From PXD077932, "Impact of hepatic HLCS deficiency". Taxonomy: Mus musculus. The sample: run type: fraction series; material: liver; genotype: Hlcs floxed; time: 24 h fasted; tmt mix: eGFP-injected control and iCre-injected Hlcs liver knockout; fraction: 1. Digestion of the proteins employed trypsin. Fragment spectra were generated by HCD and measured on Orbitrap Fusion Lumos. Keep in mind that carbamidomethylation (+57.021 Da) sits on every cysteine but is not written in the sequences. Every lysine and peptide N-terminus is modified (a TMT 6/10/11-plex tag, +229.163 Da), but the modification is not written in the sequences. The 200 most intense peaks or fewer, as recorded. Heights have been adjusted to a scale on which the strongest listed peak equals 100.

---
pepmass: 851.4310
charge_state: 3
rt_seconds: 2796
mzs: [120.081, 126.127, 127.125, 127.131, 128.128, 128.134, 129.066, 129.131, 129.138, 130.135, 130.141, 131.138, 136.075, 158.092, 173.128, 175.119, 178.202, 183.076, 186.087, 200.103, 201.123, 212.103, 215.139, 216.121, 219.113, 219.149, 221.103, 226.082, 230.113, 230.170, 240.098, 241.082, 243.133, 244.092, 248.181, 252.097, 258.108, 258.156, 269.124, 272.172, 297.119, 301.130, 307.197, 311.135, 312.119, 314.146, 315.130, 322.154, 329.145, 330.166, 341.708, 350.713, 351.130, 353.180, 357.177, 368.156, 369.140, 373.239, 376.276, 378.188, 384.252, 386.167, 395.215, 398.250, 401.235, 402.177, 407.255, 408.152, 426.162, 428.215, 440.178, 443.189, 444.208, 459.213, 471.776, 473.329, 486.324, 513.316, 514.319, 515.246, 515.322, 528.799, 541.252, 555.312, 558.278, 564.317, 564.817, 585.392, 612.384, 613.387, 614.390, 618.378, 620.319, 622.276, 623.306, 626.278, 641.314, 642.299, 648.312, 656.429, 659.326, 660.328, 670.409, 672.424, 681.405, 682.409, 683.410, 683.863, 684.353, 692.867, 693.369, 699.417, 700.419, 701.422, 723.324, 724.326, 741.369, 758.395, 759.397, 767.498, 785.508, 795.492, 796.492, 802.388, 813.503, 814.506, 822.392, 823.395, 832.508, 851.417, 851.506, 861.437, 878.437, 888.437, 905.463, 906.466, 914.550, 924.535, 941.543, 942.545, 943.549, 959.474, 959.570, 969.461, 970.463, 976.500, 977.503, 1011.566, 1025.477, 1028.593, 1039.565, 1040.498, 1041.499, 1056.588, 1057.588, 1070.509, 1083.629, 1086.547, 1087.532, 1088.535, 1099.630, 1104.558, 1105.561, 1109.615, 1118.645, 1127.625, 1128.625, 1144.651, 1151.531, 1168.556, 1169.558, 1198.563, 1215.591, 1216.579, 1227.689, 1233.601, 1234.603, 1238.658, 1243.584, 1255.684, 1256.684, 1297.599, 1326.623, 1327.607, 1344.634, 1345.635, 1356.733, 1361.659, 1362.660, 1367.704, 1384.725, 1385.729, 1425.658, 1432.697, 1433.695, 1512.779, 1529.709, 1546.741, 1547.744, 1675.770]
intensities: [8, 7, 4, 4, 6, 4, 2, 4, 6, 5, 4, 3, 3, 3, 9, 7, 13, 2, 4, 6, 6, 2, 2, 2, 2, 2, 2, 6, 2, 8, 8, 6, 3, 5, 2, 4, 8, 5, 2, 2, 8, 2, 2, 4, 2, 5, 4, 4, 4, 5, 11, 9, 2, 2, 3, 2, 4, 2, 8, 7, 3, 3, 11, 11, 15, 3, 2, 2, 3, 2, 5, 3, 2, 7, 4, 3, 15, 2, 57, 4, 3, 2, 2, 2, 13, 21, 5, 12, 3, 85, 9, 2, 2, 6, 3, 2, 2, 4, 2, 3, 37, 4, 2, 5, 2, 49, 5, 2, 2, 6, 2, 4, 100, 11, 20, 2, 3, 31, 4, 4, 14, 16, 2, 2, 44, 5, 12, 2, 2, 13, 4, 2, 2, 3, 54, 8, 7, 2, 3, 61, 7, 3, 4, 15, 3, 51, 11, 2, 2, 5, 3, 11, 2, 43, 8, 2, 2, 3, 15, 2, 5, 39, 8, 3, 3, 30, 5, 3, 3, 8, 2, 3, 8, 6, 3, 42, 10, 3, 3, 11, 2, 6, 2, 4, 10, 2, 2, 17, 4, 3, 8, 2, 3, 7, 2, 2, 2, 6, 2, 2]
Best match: GNLVSIENAQEQAFVTYHM[Oxidation]R
Certainty: 0.99
PTMs: oxidation on M19; Explained intensity: 81%; Bond coverage: 18 of 19; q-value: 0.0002; Protein match: Macrophage mannose receptor 1 (Mrc1, Q61830); Taxon: Mus musculus; Observed mass: 2551.271 Da; Order not shown by the fragments: G1-N2
Peak labels:
| m/z | ion |
|---|---|
| 700.419 | b5 |
| 613.387 | b4 |
| 942.545 | b7 |
| 514.319 | b3 |
| 905.463 | y7-CH4SO |
| 976.500 | y8-CH4SO |
| 682.409 | b5-H2O |
| 813.503 | b6 |
| 1056.588 | b8 |
| 1233.601 | y10-CH4SO |
| 1104.558 | y9-CH4SO |
| 659.326 | y5-CH4SO |
| 758.395 | y6-CH4SO |
| 1127.625 | b9 |
| 723.324 | y5 |
| 1361.659 | y11-CH4SO |
| 795.492 | b6-H2O |
| 486.324 | a3 |
| 401.235 | b2 |
| 969.461 | y7 |
| 785.508 | a6 |
| 558.278 | y4-CH4SO |
| 822.392 | y6 |
| 585.392 | a4 |
| 1255.684 | b10 |
| 395.215 | y3-CH4SO |
| 1040.498 | y8 |
| 701.422 | b5 isotope |
| 977.503 | y8-CH4SO isotope |
| 1234.603 | y10-CH4SO isotope |
| 173.128 | int(SI-CO) |
| 614.390 | b4 isotope |
| 240.098 | int(QE-H2O) |
| 1105.561 | y9-CH4SO isotope |
| 906.466 | y7-CH4SO isotope |
| 230.170 | tag ion |
| 1168.556 | y9 |
| 297.119 | int(ENA-H2O) |
| 120.081 | imm. F |
| 1057.588 | b8 isotope |
| 258.108 | int(QE) |
| 1384.725 | b11 |
| 175.119 | y1 |
| 126.127 | tag reporter |
| 943.549 | b7 isotope |
| 1432.697 | y12-CH4SO |
| 459.213 | y3 |
| 914.550 | a7 |
| 128.128 | tag reporter |
| 200.103 | int(AQ) |
| 1546.741 | y13-CH4SO |
| 622.276 | y4 |
| 129.138 | tag reporter |
| 226.082 | int(EN-H2O) |
| 1297.599 | y10 |
| 201.123 | int(SI) |
| 814.506 | b6 isotope |
| 244.092 | int(EN) |
| 1028.593 | a8 |
| 330.166 | int(SIE) |
| 672.424 | a5 |
| 258.156 | y2-CH4SO |
| 1099.630 | a9 |
| 1128.625 | b9 isotope |
| 683.410 | b5-H2O isotope |
| 130.135 | tag reporter |
| 314.146 | int(NAQ) |
| 130.141 | tag reporter |
| 660.328 | y5-CH4SO isotope |
| 759.397 | y6-CH4SO isotope |
| 1362.660 | y11-CH4SO isotope |
| 329.145 | int(AQE) |
| 186.087 | int(NA) |
| 128.134 | tag reporter |
| 311.135 | int(AQE-H2O) |
| 315.130 | int(ENA) |
| 322.154 | y2 |
| 129.131 | tag reporter |
| 127.131 | tag reporter |
| 127.125 | tag reporter |
| 158.092 | y1-NH3 |
| 1109.615 | b9-H2O |
| 1039.565 | b8-NH3 |
| 515.322 | b3 isotope |
| 402.177 | int(TYH) |
| 357.177 | int(IEN) |
| 131.138 | tag reporter |
| 443.189 | int(ENAQ) |
| 1227.689 | a10 |
| 1425.658 | y11 |
| 136.075 | imm. Y |
| 1151.531 | y9-NH3 |
| 386.167 | int(QEQ) |
| 1238.658 | b10-NH3 |
| 970.463 | y7 isotope |
| 243.133 | int(IE) |
| 1367.704 | b11-NH3 |
| 368.156 | int(QEQ-H2O) |
| 1256.684 | b10 isotope |
| 1041.499 | y8 isotope |
| 301.130 | int(YH) |
| 428.215 | int(IENA) |
| 219.113 | int(AF) |
| 1385.729 | b11 isotope |
| 1547.744 | y13-CH4SO isotope |
| 796.492 | b6-H2O isotope |
| 215.139 | int(IE-CO) |
| 1169.558 | y9 isotope |
| 1512.779 | b12 |
| 823.395 | y6 isotope |
| 1433.695 | y12-CH4SO isotope |
| 444.208 | int(SIEN) |
| 230.113 | y3(2+) |
| 1356.733 | a11 |
| 373.239 | a2 |
| 724.326 | y5 isotope |
| 924.535 | b7-H2O |